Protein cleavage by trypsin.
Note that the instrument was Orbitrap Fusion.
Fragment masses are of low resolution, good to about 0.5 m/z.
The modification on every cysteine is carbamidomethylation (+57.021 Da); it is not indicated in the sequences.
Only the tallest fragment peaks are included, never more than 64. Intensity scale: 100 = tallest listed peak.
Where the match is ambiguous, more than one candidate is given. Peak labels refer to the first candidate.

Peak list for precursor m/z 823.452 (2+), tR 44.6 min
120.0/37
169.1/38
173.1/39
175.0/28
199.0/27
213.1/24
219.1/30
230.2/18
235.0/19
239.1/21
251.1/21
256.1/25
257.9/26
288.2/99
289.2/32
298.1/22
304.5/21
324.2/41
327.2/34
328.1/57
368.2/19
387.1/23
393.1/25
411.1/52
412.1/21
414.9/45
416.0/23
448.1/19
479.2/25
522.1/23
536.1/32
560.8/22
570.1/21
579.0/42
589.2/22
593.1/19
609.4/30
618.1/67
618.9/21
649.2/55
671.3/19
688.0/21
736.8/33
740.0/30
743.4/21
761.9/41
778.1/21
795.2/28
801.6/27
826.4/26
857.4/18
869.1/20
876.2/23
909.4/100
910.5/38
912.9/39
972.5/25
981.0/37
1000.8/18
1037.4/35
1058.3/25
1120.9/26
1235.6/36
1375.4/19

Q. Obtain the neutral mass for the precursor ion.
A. 1644.889 Da, where the mass equals 2 times (m/z − 1.00728).

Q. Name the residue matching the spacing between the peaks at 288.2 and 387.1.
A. The gap comes to 98.9. The residue that fits is valine (V), residue mass 99.1.

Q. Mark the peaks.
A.
| m/z | ion |
|---|---|
| 175.0 | y_1 +R |
| 288.2 | y_2 +I |
| 387.1 | y_3 +V |
| 649.2 | y_5 +DF |
| 909.4 | y_7 +FL |
| 1037.4 | y_8 +Q |
| 1235.6 | y_10 +PT |
| 618.1 | y_10++ |
| 324.2 | b_3 +(-17.03)-QVL |
| 411.1 | b_4 +S |
| 393.1 | b_4-H2O |
| 609.4 | b_6 or y_10-H2O++ |
| 120.0 | Imm-F |
| 910.5 | y_7 isotope |

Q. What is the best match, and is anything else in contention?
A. (-17.03)-QVLSPTQFLDFVIR (0.99)